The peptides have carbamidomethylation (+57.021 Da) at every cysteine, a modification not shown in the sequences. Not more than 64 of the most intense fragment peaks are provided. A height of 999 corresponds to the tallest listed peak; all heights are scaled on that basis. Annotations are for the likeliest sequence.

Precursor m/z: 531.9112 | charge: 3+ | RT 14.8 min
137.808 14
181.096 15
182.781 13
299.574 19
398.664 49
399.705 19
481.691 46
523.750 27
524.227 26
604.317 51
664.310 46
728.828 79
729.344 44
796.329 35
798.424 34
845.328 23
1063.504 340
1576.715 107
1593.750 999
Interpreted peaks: y5 604.32, y7++ 399.71, y11++ 664.31, y12++ 728.83, b6 796.33, b6++ 398.66
Ranking:
1. HEEREDGHGMIQR | highly likely
Precursor error: +0.2 ppm; Backbone bonds with an ion: 4 of 12; Source protein: Heat shock protein 27 (Hsp27, P02518); Order taken from the database: E3-D6, G7-H8, G9-R13

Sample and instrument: Sample origin: Drosophila melanogaster. The sample was digested using trypsin. Mass spectrometer: Orbitrap Fusion Lumos.